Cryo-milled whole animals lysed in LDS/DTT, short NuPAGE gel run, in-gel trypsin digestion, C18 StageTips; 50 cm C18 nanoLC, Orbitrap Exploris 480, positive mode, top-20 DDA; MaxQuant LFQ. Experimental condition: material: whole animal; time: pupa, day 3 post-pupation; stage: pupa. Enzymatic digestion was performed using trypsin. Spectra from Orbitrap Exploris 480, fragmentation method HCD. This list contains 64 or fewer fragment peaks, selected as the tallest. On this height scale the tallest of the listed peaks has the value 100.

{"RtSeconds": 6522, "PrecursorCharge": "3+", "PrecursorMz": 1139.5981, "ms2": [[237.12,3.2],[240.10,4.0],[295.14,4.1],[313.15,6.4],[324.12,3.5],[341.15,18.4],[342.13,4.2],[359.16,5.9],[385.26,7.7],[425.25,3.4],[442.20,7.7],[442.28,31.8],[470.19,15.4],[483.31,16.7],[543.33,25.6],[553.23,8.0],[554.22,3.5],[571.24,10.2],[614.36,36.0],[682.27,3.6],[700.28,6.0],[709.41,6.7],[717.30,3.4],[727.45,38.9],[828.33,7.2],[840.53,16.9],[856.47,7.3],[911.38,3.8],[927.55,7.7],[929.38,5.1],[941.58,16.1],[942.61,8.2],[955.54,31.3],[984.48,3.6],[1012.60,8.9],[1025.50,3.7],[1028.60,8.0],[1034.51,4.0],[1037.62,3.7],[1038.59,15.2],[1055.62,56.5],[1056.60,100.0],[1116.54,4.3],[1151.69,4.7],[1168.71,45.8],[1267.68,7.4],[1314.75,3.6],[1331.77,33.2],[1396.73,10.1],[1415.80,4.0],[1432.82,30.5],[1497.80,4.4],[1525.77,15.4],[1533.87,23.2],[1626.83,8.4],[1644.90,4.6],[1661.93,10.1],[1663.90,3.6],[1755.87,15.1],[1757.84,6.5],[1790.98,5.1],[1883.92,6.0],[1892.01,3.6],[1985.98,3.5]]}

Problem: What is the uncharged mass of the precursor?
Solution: 3415.772 Da, from (m/z − 1.00728) × 3.

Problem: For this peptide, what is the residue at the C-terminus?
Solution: Arginine, i.e. R.

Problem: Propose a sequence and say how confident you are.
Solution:
  NVIRPEFVTPNEETEQTTYINTILATGPIR - 0.99

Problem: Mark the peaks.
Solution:
* 295.14 = internal TPN-H2O
* 313.15 = internal TPN
* 341.15 = internal PNE
* 359.16 = internal TEQ
* 385.26 = y3+
* 425.25 = y4-NH3+
* 442.20 = internal TPNE
* 442.28 = y4+
* 470.19 = internal PNEE
* 483.31 = b4+
* 543.33 = y5+
* 571.24 = internal PNEET
* 614.36 = y6+
* 700.28 = internal PNEETE
* 709.41 = b6+
* 727.45 = y7+
* 840.53 = y8+
* 856.47 = b7+
* 927.55 = a8+
* 941.58 = y9+
* 955.54 = b8+
* 984.48 = b17-NH3++
* 1028.60 = a9+
* 1034.51 = b18-H2O++
* 1037.62 = y10-H2O+
* 1055.62 = y10+
* 1056.60 = b9+
* 1116.54 = b19-NH3++
* 1151.69 = y11-NH3+
* 1168.71 = y11+
* 1267.68 = b11+
* 1314.75 = y12-NH3+
* 1331.77 = y12+
* 1396.73 = b12+
* 1415.80 = y13-NH3+
* 1432.82 = y13+
* 1525.77 = b13+
* 1533.87 = y14+
* 1626.83 = b14+
* 1644.90 = y15-NH3+
* 1661.93 = y15+
* 1755.87 = b15+
* 1790.98 = y16+
* 1883.92 = b16+
* 1892.01 = y17+

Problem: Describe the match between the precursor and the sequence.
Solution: The computed m/z is 1139.5947; the error is therefore +3.0 ppm.